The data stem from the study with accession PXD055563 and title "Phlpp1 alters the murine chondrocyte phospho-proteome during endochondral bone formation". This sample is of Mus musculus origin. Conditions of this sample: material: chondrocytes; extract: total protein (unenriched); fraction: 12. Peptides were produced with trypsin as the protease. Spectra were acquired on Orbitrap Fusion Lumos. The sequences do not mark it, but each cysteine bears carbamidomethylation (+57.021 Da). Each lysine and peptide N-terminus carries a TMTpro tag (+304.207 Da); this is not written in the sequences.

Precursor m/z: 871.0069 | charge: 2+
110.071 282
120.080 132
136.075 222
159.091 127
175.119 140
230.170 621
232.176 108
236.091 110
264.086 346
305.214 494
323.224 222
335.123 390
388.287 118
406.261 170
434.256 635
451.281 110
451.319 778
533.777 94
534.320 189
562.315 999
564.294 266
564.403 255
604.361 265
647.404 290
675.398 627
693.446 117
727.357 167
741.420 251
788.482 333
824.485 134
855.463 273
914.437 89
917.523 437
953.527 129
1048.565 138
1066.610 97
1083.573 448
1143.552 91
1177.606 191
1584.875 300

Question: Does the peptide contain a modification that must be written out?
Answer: No, nothing to report.

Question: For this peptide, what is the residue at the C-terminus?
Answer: Residue: lysine (K).

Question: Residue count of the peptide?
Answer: Number of residues: 9.

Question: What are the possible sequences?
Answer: EQIIEMELK
Estimated probability: 0.99
Other contenders: none in contention

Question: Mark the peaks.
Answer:
  451.319 y1
  564.403 y2
  693.446 y3
  824.485 y4
  953.527 y5
  1066.610 y6
  434.256 b1
  562.315 b2
  675.398 b3
  788.482 b4
  917.523 b5
  1048.565 b6
  1177.606 b7
  406.261 a1
  534.320 a2
  647.404 a3
  305.214 cleaved tag

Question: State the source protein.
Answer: Stalled ribosome sensor GCN1 (Gcn1, E9PVA8), residues 803 to 811.

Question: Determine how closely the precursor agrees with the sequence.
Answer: Against the calculated m/z of 871.0067, the error is +0.2 ppm.

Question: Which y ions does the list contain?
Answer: y1, y2, y3, y4, y5 and y6.

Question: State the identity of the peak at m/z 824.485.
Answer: m/z: 824.485 | Ion: y4 | Description: the last 4 residues (MELK), charge 1+